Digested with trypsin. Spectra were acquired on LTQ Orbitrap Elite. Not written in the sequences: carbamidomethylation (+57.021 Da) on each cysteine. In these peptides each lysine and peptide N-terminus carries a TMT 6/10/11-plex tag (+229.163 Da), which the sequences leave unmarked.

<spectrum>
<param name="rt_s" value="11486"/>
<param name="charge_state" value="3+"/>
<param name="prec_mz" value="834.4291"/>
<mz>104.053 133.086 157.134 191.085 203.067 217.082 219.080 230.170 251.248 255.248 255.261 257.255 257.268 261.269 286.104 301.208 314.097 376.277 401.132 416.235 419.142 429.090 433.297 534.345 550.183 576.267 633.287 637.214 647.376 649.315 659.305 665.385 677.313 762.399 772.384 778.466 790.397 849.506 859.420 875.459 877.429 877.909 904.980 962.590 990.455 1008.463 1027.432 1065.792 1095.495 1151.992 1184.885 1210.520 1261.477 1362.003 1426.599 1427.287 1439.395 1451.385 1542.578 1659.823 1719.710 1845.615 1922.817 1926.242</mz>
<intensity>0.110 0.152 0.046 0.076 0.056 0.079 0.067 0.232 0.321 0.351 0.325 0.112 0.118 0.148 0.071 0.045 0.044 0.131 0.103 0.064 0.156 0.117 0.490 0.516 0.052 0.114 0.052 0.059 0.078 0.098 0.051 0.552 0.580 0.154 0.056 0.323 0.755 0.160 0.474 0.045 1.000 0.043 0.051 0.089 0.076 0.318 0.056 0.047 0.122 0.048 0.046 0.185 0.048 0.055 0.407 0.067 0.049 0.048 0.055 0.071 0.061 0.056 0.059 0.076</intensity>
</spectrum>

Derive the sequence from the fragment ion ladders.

The precursor has m/z 834.4291 and charge 3+, which gives a neutral mass of 2500.265 Da.

The y-ion series, read from the C-terminus, with a start of 19.018 (water plus a proton):
y1 376.277: +357.259 = K(+229.16)
y2 433.297: +57.020 = G
y3 534.345: +101.048 = T
y4 665.385: +131.040 = M
y5 778.466: +113.081 = L/I
y6 849.506: +71.040 = A
y7 962.590: +113.084 = L/I
What remains between the final y ion and the whole peptide (MH+)? 1538.68 = a stretch of undetermined residues

b fragments, read from the N-terminus, starting with one proton (1.007):
b1 301.208: +300.201 = A with the terminal +229.16
b2 416.235: +115.027 = D
b3 576.267: +160.032 = C(+57.02)
b4 677.313: +101.046 = T
b5 790.397: +113.084 = L/I
b6 877.429: +87.032 = S
b7 1008.463: +131.034 = M
b8 1095.495: +87.032 = S
b9 1210.520: +115.025 = D
b11 1426.599: +216.079 = a gap consistent with D + T, or E + S

b 1426.599 plus y 962.590 differs from the neutral mass plus two protons by 113.09 = L/I

The steps fix ADCTLSMSD{216.079}LLALMTGK, where a mass stands for residues that they leave open. Read L as L or I.

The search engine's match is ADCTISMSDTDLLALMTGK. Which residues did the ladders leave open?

Gap 216.079 -> TD (216.075)
Its calculated mass is 2500.263 Da, and the precursor gives 2500.265.

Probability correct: 99%
Labelled peaks:
- y1 +K, 376.277
- y2 +G, 433.297
- y3 +T, 534.345
- y4 +M, 665.385
- y5 +L, 778.466
- y6 +A, 849.506
- y7 +L, 962.590
- b1 +A, 301.208
- b2 +D, 416.235
- b3 +C, 576.267
- b4 +T, 677.313
- b5 +I, 790.397
- b6 +S, 877.429
- b7 +M, 1008.463
- b8 +S, 1095.495
- b9 +D, 1210.520
- b11 +TD, 1426.599
- y4-18, 647.376
- b4-18, 659.305
- b5-18, 772.384
- b6-18, 859.420
- b7-18, 990.455
- a4, 649.315
- a5, 762.399
- internal SM-28, 191.085
- internal SD, 203.067
- internal DT, 217.082
- internal SM, 219.080
- internal SDTD, 419.142
- imm(M), 104.053
- intact tag, 230.170